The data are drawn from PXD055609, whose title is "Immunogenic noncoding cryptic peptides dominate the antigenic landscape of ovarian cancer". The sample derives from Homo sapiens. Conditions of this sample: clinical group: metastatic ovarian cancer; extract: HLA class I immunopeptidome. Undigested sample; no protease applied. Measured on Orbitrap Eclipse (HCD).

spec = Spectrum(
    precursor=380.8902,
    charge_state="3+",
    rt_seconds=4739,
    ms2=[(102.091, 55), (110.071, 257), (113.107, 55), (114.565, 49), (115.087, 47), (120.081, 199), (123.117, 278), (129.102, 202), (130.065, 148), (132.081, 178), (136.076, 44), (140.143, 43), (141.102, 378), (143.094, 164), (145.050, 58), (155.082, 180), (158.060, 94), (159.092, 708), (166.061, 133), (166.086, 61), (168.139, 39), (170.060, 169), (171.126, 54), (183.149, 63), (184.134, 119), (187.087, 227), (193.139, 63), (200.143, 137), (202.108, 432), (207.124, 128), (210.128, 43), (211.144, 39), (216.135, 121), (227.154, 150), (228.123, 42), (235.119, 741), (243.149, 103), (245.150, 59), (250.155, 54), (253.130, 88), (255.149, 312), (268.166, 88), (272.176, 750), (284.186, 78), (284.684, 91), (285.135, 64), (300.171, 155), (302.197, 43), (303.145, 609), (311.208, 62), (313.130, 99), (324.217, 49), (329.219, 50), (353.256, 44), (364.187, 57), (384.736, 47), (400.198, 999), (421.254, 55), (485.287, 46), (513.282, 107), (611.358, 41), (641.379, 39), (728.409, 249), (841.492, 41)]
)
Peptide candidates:
  IWISKLPHF (0.98)
Mods: none | Chemical formula: C58H85N13O11 | Intensity explained: 53% | Cleavages seen: 7 of 8 | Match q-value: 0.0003 | Protein's organism: Homo sapiens | Measured neutral mass: 1139.649 Da
What each peak is: 110.071 H immonium, 120.081 F immonium, 159.092 W immonium, 166.086 y1, 183.149 internal LP-CO, 207.124 internal PH-CO, 211.144 internal LP, 216.135 internal SK, 235.119 internal PH, 272.176 a2, 285.135 y2-H2O, 300.171 b2, 303.145 y2, 311.208 internal ISK-H2O, 329.219 internal ISK, 400.198 y3, 421.254 y7^2, 513.282 y4, 611.358 b5-NH3, 641.379 y5, 728.409 y6, 841.492 y7